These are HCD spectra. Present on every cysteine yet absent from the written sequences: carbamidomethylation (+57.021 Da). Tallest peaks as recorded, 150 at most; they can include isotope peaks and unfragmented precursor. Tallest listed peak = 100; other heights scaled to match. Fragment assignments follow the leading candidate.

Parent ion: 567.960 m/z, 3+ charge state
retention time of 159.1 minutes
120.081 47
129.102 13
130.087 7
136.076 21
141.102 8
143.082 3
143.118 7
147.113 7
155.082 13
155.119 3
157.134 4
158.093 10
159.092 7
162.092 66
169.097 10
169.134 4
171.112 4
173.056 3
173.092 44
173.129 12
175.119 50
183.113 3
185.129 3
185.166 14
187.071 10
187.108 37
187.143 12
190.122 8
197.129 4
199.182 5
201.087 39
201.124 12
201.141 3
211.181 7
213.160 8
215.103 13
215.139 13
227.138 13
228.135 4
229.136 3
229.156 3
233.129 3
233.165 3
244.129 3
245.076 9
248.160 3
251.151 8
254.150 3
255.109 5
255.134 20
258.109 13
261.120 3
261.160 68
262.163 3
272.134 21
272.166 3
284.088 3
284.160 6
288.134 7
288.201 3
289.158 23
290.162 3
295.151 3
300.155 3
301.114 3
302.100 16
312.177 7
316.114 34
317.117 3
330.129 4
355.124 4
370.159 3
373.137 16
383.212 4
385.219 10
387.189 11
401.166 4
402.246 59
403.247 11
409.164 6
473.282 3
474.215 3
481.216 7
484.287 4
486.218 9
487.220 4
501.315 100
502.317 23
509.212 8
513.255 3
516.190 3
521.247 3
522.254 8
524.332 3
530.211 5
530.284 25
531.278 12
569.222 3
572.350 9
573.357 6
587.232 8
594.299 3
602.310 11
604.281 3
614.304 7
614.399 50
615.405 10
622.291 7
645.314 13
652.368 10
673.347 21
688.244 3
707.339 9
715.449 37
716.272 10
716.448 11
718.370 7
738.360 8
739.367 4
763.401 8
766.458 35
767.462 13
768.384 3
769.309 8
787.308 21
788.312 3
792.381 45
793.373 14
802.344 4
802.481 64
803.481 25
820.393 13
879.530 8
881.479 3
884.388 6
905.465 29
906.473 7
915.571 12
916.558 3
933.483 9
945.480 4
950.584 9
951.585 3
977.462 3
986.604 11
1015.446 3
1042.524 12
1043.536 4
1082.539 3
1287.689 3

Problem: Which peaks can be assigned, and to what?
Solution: {"158.093": "y(1)-NH3", "173.092": "a(2)", "175.119": "y(1)", "201.087": "b(2)", "258.109": "internal GEA", "272.134": "y(2)-NH3", "284.088": "internal DGE-H2O", "289.158": "y(2)", "290.162": "y(2) iso1", "302.100": "internal DGE", "316.114": "b(3)", "317.117": "b(3) iso1", "330.129": "internal DVD", "373.137": "internal DGEA", "385.219": "y(3)-NH3", "401.166": "internal VDGE", "402.246": "y(3)", "403.247": "y(3) iso1", "484.287": "y(4)-NH3", "501.315": "y(4)", "502.317": "y(4) iso1", "530.211": "b(5)", "587.232": "b(6)", "614.399": "y(5)", "615.405": "y(5) iso1", "715.449": "y(6)", "716.272": "b(7)", "716.448": "y(6) iso1", "769.309": "b(8)-H2O", "787.308": "b(8)", "788.312": "b(8) iso1", "802.481": "y(7)", "803.481": "y(7) iso1", "915.571": "y(8)", "986.604": "y(9)", "1287.689": "y(12)"}

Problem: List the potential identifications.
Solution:
#1 AEDVDGEALSTLVLNR, probability 0.99

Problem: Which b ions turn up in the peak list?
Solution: b2, b3, b5, b6, b7 and b8.